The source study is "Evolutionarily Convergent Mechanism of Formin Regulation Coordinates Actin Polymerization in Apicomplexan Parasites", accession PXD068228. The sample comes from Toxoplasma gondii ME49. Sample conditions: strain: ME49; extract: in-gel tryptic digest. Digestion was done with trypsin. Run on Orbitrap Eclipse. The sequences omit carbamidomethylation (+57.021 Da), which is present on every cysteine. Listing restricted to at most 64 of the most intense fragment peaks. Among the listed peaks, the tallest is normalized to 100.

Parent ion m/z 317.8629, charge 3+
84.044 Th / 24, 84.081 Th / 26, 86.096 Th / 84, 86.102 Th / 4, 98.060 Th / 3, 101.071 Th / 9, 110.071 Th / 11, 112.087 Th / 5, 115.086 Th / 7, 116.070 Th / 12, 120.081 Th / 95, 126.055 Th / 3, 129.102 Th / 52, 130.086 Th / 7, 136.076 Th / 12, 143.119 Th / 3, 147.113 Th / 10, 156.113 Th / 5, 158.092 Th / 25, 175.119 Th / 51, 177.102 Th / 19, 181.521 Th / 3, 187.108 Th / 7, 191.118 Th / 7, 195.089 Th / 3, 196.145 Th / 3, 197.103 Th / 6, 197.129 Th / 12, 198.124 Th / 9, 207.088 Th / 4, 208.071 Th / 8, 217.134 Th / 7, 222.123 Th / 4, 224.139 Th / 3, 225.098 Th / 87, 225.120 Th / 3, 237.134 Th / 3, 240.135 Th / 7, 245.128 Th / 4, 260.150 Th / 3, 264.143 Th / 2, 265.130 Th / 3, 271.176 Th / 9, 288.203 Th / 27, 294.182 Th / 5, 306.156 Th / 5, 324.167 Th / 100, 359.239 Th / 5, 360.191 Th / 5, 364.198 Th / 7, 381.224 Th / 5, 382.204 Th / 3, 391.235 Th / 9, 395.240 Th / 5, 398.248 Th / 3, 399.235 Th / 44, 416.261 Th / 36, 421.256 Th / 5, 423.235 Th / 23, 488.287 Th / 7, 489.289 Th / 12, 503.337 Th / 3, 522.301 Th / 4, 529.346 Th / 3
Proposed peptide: SHVVLQLR
Estimated probability: 99%
PTMs: none; Chemical formula: C42H74N14O11
Annotation: 84.044 (imm. Q-NH3), 86.096 (imm. L/I), 101.071 (imm. Q), 110.071 (imm. H), 112.087 (imm. R-NH3), 158.092 (y1-NH3+), 175.119 (y1+), 197.103 (a2+), 207.088 (b2-H2O+), 225.098 (b2+), 237.134 (int(HV)), 271.176 (y2-NH3+), 288.203 (y2+), 306.156 (b3-H2O+), 324.167 (b3+), 395.240 (a4+), 398.248 (y3-H2O+), 399.235 (y3-NH3+), 416.261 (y3+), 423.235 (b4+), 529.346 (y4+)